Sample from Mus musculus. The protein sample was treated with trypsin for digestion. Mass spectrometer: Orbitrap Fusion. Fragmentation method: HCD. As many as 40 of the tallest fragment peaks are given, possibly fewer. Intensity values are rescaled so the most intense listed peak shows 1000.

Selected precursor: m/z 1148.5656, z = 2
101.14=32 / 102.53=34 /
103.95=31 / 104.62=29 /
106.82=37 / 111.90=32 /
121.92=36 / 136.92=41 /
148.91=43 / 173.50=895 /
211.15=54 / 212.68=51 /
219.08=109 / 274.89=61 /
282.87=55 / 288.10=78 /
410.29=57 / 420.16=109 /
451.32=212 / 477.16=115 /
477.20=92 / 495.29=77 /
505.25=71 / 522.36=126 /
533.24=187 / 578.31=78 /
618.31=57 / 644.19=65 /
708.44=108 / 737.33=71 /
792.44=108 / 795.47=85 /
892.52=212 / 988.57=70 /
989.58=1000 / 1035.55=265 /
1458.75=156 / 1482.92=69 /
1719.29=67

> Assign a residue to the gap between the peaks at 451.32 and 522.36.
Gap: 71.04 | Match: alanine (A) | Residue mass: 71.04

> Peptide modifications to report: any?
Yes, the peptide carries oxidation on M1 and a TMTpro tag on K18.

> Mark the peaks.
mz,ion
451.32,y1+
522.36,y2+
708.44,y3+
795.47,y4+
892.52,y5+
989.58,y6+
1458.75,y10+
219.08,b2+
420.16,b4+
533.24,b5+
737.33,b7+
288.10,b3-H2O+
505.25,a5+

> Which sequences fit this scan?
M[+15.9949]ASNIFGTPEENPPSWAK[+304.2071]
Confidence: secure

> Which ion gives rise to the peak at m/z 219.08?
m/z 219.08 is assigned as b2+, that is, the first 2 residues (MA), charge 1+.